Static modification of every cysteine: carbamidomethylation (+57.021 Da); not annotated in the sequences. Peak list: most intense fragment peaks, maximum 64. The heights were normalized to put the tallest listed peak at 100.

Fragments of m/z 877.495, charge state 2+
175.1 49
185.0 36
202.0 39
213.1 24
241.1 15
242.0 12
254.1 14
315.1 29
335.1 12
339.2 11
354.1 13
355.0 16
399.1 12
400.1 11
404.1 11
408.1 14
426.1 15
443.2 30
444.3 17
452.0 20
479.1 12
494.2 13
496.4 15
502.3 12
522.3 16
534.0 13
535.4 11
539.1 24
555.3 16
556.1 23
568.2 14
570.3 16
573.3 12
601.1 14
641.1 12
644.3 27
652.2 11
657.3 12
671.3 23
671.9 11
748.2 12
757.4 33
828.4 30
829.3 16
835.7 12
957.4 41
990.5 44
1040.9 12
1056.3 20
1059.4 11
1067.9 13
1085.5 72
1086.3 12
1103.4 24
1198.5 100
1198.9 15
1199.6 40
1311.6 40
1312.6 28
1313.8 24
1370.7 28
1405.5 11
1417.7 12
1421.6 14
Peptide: SNLQLLQEALAAVIDR [0.99]
PTMs: none
Monoisotopic mass: 1752.9734 Da
Cleavages seen: 12 of 15
Source protein: Protein nucleotidyltransferase YdiU (ydiU, Q115Q9)
Residues: 308-323
Residues whose order the peaks leave open: S1-N2, V13-D15
Fragment matches: 1198.5: y11; 1085.5: y10; 175.1: y1; 957.4: y9; 1311.6: y12; 202.0: b2; 185.0: b2-NH3; 757.4: y7; 443.2: b4; 828.4: y8; 315.1: b3; 1312.6: y12 iso1; 644.3: y6; 539.1: b5-NH3; 556.1: b5; 555.3: y5-H2O; 829.3: y8 iso1; 426.1: b4-NH3; 1086.3: y10 iso1; 479.1: y9 2+; 573.3: y5; 502.3: y4; 652.2: b6-NH3

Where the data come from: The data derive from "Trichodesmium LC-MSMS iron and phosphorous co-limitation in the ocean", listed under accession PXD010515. The sample derives from Trichodesmium erythraeum IMS101. Recorded for this sample: strain: IMS101. Digestion of the proteins employed trypsin. MS used: Orbitrap Fusion. Fragments were measured at unit resolution, so match them within 0.5 m/z.